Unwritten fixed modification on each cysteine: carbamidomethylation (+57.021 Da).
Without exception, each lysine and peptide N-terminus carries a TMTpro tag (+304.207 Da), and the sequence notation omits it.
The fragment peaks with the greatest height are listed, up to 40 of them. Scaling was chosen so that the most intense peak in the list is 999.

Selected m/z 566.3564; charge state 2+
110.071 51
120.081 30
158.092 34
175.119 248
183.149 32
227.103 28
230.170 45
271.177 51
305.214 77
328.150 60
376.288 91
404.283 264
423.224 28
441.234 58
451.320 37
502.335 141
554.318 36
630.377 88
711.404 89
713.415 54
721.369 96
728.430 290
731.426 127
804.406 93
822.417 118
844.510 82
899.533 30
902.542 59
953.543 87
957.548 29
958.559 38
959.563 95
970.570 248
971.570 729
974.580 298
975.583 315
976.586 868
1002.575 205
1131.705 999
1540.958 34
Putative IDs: {"VPETLLR": "near certain"}
Mods: only the fixed ones; Chemical formula: C45[13C]7H91N11[15N]2O14; Mass error: -0.1 ppm; Intensity explained: 44%; Cleavages seen: 5 of 6; Species: Rattus norvegicus; Observed mass: 1130.698 Da; Order not shown by the fragments: P2-E3
What each peak is: 175.12 -> y1; 502.34 -> y4; 728.43 -> y6; 404.28 -> b1; 630.38 -> b3; 731.43 -> b4; 844.51 -> b5; 158.09 -> y1-NH3; 271.18 -> y2-NH3; 711.40 -> y6-NH3; 713.42 -> b4-H2O; 376.29 -> a1; 1131.71 -> parent; 328.15 -> internal-PET; 441.23 -> internal-PETL; 554.32 -> internal-PETLL; 305.21 -> intact tag

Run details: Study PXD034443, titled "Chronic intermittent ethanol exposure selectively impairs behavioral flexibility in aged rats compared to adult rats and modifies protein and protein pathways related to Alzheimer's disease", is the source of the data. The sample was taken from Rattus norvegicus. Proteolysis: trypsin. The instrument in this experiment was Q Exactive HF.